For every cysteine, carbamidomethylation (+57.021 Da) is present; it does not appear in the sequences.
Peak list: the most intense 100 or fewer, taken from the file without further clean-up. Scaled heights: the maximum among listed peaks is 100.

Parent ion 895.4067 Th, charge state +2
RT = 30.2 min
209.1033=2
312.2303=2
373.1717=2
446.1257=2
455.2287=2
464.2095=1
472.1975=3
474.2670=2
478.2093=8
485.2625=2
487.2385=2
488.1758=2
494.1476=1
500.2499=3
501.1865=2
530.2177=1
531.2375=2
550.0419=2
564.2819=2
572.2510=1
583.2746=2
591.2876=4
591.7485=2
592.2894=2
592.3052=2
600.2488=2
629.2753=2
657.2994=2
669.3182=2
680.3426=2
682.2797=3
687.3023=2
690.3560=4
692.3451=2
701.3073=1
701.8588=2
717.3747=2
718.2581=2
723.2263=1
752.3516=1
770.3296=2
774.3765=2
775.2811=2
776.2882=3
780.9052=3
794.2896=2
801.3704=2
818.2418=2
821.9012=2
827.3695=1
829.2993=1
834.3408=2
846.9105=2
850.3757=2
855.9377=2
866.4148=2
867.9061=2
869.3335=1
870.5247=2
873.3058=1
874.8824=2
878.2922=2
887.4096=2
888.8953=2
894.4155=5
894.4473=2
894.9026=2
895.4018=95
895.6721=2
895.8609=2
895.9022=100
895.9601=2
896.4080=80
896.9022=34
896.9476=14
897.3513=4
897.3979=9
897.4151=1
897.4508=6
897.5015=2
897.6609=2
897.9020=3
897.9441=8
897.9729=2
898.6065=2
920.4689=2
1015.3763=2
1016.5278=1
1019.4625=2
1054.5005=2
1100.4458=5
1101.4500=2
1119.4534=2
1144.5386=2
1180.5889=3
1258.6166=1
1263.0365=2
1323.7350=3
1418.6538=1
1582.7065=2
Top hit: HAYCENPDIVLCGNK
How sure: 98%
Close rivals: none close
PTMs: only the fixed ones
Molecular formula: C75H116N22O25S2
Theoretical neutral mass: 1788.7923 Da
Explained intensity: 64%
Cleavages seen: 7 of 14
Protein: Ras-related protein Rab-27A (RAB27A, P51159)
Location: 120-134
Precursor neutral mass: 1788.799 Da
Peptide ends: one end was not made by the enzyme
Order taken from the database: H1-A2, E5-N6, P7-I9, C12-K15
Labelled peaks:
ion	m/z
precursor^2 M+1	895.9022
precursor^2	895.4018
precursor^2 M+2	896.4080
precursor^2 M+3	896.9022
y4	478.2093
b9	1100.4458
y5	591.2876
y6	690.3560
y5 M+1	592.2894
b9 M+1	1101.4500
b2	209.1033
b10-NH3^2	591.7485
b6	775.2811
y11	1258.6166
y12-NH3^2	701.3073
y12	1418.6538

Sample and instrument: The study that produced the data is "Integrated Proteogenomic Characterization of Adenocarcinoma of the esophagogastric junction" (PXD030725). Taxonomy: Homo sapiens. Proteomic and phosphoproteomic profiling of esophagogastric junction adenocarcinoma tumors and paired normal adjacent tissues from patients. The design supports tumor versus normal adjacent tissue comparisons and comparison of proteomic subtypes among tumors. Recorded for this sample: material: esophagogastric junction tissue. Enzyme: trypsin. Note that the instrument was autoflex.